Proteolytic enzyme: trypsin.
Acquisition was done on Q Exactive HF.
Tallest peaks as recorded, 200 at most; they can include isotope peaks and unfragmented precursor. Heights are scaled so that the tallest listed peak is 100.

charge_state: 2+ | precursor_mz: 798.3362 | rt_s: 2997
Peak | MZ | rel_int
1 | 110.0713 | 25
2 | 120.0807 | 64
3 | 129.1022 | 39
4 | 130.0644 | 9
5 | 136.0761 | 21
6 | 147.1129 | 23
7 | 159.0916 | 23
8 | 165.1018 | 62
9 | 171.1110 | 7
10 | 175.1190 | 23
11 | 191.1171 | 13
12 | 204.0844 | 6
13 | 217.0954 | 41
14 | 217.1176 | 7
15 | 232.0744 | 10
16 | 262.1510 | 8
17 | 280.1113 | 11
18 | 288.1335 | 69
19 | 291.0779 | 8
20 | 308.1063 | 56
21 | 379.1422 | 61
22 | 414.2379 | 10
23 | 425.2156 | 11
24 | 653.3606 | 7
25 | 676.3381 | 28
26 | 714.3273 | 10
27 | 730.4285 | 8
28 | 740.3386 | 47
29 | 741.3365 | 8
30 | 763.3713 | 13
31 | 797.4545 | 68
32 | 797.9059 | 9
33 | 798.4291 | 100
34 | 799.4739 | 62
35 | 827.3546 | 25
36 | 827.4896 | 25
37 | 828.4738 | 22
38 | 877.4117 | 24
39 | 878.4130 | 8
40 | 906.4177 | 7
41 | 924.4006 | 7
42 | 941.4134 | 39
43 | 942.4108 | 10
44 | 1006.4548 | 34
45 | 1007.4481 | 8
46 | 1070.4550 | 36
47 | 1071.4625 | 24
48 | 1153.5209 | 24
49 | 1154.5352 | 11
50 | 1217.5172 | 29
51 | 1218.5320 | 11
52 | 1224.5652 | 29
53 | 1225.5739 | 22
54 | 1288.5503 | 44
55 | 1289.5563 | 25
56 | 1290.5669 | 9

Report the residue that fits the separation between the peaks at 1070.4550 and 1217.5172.
Gap: 147.0622 | Match: phenylalanine (F) | Residue mass: 147.0684

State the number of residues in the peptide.
Length: 13 residues.

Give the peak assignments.
- y1 +R, 175.1190
- y2 +S, 262.1510
- y3 +Y, 425.2156
- y6 +PAM(+15.99), 740.3386
- y8 +NS, 941.4134
- y9 +E, 1070.4550
- y10 +F, 1217.5172
- y11 +A, 1288.5503
- b2 +FC(+57.02), 308.1063
- b3 +A, 379.1422
- y6-64, 676.3381
- y7-64, 763.3713
- y8-64, 877.4117
- y9-64, 1006.4548
- y10-64, 1153.5209
- y11-64, 1224.5652
- a2, 280.1113
- internal-C(+57.02)A, 232.0744
- immonium F, 120.0807
- immonium Y, 136.0761
- y6 isotope, 741.3365
- y8-64 isotope, 878.4130
- y8 isotope, 942.4108
- y9 isotope, 1071.4625
- y11-64 isotope, 1225.5739
- y11 isotope, 1289.5563
- y11 2nd isotope, 1290.5669

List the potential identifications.
FC(+57.02)AFENSPAM(+15.99)YSR
Posterior probability: 0.99

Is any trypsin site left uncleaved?
Zero missed sites.

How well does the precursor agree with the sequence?
The calculated m/z comes out at 798.3345, for an error of +2.1 ppm.

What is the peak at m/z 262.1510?
At m/z 262.1510: y2, corresponding to the last 2 residues (SR), charge 1+.

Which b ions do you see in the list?
b2 and b3.